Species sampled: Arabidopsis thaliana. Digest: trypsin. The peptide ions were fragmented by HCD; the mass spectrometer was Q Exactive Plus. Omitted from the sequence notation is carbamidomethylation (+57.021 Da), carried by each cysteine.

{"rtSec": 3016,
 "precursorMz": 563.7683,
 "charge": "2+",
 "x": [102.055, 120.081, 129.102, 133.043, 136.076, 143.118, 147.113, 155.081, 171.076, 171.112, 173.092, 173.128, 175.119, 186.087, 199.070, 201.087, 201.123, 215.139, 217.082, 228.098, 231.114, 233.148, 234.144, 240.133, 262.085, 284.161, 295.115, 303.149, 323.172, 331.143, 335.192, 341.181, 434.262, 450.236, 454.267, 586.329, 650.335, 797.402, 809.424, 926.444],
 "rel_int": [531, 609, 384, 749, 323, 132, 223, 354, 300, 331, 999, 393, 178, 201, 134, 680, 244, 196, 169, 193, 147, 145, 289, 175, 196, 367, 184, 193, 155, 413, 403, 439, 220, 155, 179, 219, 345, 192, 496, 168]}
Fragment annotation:
y_1+ +K: 147.113
y_2+ +S: 234.144
y_3+ +T: 335.192
y_4+ +V: 434.262
y_6+ +SE: 650.335
y_7+ +F: 797.402
y_8+ +E: 926.444
b_2+ +AE: 201.087
y_1-H2O+: 129.102
a_2+: 173.092
Imm-E: 102.055
Imm-F: 120.081
Match: AEEFSEVTSK (prob. 0.99)
Mods: none
Elemental formula: C48H75N11O20
Calculated monoisotopic mass: 1125.5190 Da
Precursor mass error: +2.7 ppm
Matched intensity: 41%
Protein match: Coatomer subunit gamma (At4g34450, Q0WW26)
Organism: Arabidopsis thaliana
Measured neutral mass: 1125.522 Da
Stretches of unproven order: A1-E2, S5-E6